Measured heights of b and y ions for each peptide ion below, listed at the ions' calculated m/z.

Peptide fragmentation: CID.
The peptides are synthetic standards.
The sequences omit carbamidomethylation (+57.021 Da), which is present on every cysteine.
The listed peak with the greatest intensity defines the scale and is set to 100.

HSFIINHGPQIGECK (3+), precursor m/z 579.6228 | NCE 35
m/z: 218.597; intensity: 0.1; id: y3++
m/z: 225.098; intensity: 16.4; id: b2
m/z: 247.107; intensity: 0.1; id: y4++
m/z: 307.143; intensity: 38.0; id: y2
m/z: 372.167; intensity: 4.7; id: b3
m/z: 416.205; intensity: 35.4; id: y7++
m/z: 425.222; intensity: 27.5; id: b7++
m/z: 436.186; intensity: 5.2; id: y3
m/z: 444.716; intensity: 54.9; id: y8++
m/z: 453.733; intensity: 36.1; id: b8++
m/z: 485.251; intensity: 6.3; id: b4
m/z: 493.208; intensity: 20.3; id: y4
m/z: 502.259; intensity: 1.6; id: b9++
m/z: 513.245; intensity: 24.0; id: y9++
m/z: 566.288; intensity: 10.4; id: b10++
m/z: 570.267; intensity: 18.1; id: y10++
m/z: 598.335; intensity: 6.8; id: b5
m/z: 606.292; intensity: 12.8; id: y5
m/z: 622.830; intensity: 12.9; id: b11++
m/z: 626.809; intensity: 12.2; id: y11++
m/z: 651.341; intensity: 7.0; id: b12++
m/z: 683.351; intensity: 18.5; id: y12++
m/z: 712.378; intensity: 32.9; id: b6
m/z: 715.862; intensity: 59.7; id: b13++
m/z: 734.350; intensity: 4.2; id: y6
m/z: 756.885; intensity: 97.9; id: y13++
m/z: 795.878; intensity: 16.0; id: b14++
m/z: 800.401; intensity: 100.0; id: y14++
m/z: 831.403; intensity: 51.4; id: y7
m/z: 849.437; intensity: 16.1; id: b7
m/z: 888.424; intensity: 68.8; id: y8
m/z: 906.458; intensity: 3.6; id: b8
m/z: 1025.483; intensity: 3.6; id: y9
m/z: 1131.569; intensity: 0.4; id: b10
m/z: 1139.526; intensity: 2.2; id: y10
m/z: 1244.653; intensity: 1.1; id: b11
m/z: 1252.610; intensity: 0.8; id: y11
m/z: 1301.675; intensity: 0.2; id: b12

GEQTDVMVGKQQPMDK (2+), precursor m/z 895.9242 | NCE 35
m/z: 262.140; intensity: 2.6; id: y2
m/z: 315.130; intensity: 2.8; id: b3
m/z: 393.180; intensity: 2.8; id: y3
m/z: 416.178; intensity: 3.0; id: b4
m/z: 466.237; intensity: 1.2; id: y8++
m/z: 490.233; intensity: 50.8; id: y4
m/z: 523.253; intensity: 0.8; id: b10++
m/z: 531.205; intensity: 4.7; id: b5
m/z: 587.282; intensity: 0.8; id: b11++
m/z: 618.292; intensity: 4.3; id: y5
m/z: 630.273; intensity: 24.8; id: b6
m/z: 630.826; intensity: 24.8; id: y11++
m/z: 651.311; intensity: 1.9; id: b12++
m/z: 688.339; intensity: 5.6; id: y12++
m/z: 699.838; intensity: 4.6; id: b13++
m/z: 738.863; intensity: 14.0; id: y13++
m/z: 746.350; intensity: 16.3; id: y6
m/z: 761.313; intensity: 16.0; id: b7
m/z: 765.358; intensity: 1.6; id: b14++
m/z: 802.892; intensity: 26.1; id: y14++
m/z: 822.871; intensity: 12.4; id: b15++
m/z: 860.382; intensity: 33.2; id: b8
m/z: 867.413; intensity: 9.2; id: y15++
m/z: 874.445; intensity: 15.0; id: y7
m/z: 917.403; intensity: 5.6; id: b9
m/z: 931.467; intensity: 100.0; id: y8
m/z: 1030.535; intensity: 43.9; id: y9
m/z: 1045.498; intensity: 6.4; id: b10
m/z: 1161.575; intensity: 67.4; id: y10
m/z: 1173.557; intensity: 15.9; id: b11
m/z: 1260.644; intensity: 29.9; id: y11
m/z: 1301.615; intensity: 71.5; id: b12
m/z: 1375.671; intensity: 13.0; id: y12
m/z: 1398.668; intensity: 0.3; id: b13
m/z: 1476.719; intensity: 8.5; id: y13
m/z: 1529.709; intensity: 6.3; id: b14
m/z: 1644.736; intensity: 12.9; id: b15

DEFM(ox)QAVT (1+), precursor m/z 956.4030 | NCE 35
m/z: 392.145; intensity: 0.4; id: b3
m/z: 418.230; intensity: 0.6; id: y4
m/z: 539.181; intensity: 1.5; id: b4
m/z: 565.265; intensity: 1.0; id: y5
m/z: 667.239; intensity: 3.1; id: b5
m/z: 712.333; intensity: 1.4; id: y6
m/z: 738.276; intensity: 23.6; id: b6
m/z: 837.345; intensity: 100.0; id: b7
m/z: 841.376; intensity: 0.7; id: y7

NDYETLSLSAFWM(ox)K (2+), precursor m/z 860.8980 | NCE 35
m/z: 294.148; intensity: 5.6; id: y2
m/z: 393.140; intensity: 11.1; id: b3
m/z: 480.228; intensity: 34.5; id: y3
m/z: 493.244; intensity: 0.2; id: y8++
m/z: 522.183; intensity: 8.2; id: b4
m/z: 600.310; intensity: 0.9; id: y10++
m/z: 623.231; intensity: 9.7; id: b5
m/z: 627.296; intensity: 58.7; id: y4
m/z: 698.333; intensity: 47.0; id: y5
m/z: 736.315; intensity: 27.2; id: b6
m/z: 746.363; intensity: 9.7; id: y12++
m/z: 785.365; intensity: 95.7; id: y6
m/z: 803.877; intensity: 1.4; id: y13++
m/z: 823.347; intensity: 17.4; id: b7
m/z: 898.449; intensity: 33.7; id: y7
m/z: 936.431; intensity: 16.5; id: b8
m/z: 985.481; intensity: 100.0; id: y8
m/z: 1023.463; intensity: 14.9; id: b9
m/z: 1094.500; intensity: 6.5; id: b10
m/z: 1098.565; intensity: 22.1; id: y9
m/z: 1199.613; intensity: 30.9; id: y10
m/z: 1241.568; intensity: 20.1; id: b11
m/z: 1328.656; intensity: 14.4; id: y11
m/z: 1427.648; intensity: 7.9; id: b12
m/z: 1491.719; intensity: 4.1; id: y12
m/z: 1574.683; intensity: 9.5; id: b13
m/z: 1606.746; intensity: 0.1; id: y13